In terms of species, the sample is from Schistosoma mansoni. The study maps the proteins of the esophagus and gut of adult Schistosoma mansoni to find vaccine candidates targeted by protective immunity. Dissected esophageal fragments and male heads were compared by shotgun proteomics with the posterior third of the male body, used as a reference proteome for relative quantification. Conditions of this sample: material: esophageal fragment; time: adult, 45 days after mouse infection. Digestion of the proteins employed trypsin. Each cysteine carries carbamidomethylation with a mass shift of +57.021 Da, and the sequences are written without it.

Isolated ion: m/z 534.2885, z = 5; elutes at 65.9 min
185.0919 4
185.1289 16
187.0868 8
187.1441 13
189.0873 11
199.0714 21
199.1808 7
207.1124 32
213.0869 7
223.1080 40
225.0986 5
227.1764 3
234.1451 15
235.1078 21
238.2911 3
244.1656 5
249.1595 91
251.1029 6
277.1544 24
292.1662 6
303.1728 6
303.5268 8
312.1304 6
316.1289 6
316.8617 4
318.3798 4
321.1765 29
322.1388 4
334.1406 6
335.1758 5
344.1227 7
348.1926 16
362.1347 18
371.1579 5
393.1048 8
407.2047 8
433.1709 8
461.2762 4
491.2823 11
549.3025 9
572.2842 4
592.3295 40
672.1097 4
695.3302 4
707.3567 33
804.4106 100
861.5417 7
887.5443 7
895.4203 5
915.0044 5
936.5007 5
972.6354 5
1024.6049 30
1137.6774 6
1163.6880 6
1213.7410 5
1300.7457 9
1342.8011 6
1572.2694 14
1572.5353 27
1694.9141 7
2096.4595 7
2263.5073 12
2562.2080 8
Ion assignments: 234.1451 (y(2)+ +SK), 321.1765 (y(3)+ +S), 491.2823 (y(5)+ +GI), 592.3295 (y(6)+ +T), 707.3567 (y(7)+ +D), 804.4106 (y(8)+ +P), 199.0714 (b(2)-H2O+), 362.1347 (b(3)-H2O+), 433.1709 (b(4)-H2O+), 189.0873 (a(2)+), 322.1388 (internal SYA), 348.1926 (internal YAI), 371.1579 (internal PDTG), 461.2762 (internal AIYI)
Peptide call: ESYAIYIYKVLRQVHPDTGISSK, 90%
Modified residues: none
Formula: C122H191N31O36
Precursor mass error: -0.3 ppm
Share of listed intensity explained: 36%
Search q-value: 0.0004
Observed mass: 2666.406 Da
Stretches of unproven order: E1-H15, G19-I20, S22-K23